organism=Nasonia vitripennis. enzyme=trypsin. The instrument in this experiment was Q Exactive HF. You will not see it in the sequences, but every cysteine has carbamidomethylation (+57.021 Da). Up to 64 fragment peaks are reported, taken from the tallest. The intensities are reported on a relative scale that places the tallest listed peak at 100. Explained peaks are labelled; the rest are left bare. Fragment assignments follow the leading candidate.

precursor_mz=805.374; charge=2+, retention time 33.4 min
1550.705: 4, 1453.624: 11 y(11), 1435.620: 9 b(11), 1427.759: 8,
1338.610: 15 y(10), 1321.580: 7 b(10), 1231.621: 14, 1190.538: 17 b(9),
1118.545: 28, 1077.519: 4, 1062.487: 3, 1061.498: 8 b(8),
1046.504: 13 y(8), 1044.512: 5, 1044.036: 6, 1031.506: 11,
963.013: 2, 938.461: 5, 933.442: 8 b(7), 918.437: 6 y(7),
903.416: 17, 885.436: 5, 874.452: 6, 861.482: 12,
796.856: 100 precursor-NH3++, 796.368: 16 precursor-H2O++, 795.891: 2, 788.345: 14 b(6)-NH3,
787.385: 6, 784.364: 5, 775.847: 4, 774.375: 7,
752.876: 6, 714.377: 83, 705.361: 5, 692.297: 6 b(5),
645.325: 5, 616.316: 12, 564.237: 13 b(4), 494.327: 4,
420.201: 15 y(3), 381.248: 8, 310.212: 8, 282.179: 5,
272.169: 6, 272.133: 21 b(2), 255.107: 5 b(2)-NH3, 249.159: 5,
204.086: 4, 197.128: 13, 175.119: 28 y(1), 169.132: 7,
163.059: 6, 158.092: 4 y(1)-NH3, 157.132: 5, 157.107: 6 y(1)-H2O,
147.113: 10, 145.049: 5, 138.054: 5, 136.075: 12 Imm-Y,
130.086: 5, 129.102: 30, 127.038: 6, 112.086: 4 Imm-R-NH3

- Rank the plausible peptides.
  RDYEQLQQEMNR
Match confidence: near certain

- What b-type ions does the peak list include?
  b2, b4, b5, b7, b8, b9, b10 and b11.

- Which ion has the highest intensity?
  Assignment for m/z 796.856: precursor-NH3++, i.e. the whole peptide after loss of ammonia.

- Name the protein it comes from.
  Kinesin-like protein (A0A7M7TDY1), residues 490 to 501 (shared; other genes: 8).

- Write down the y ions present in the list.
  y1, y3, y7, y8, y10 and y11.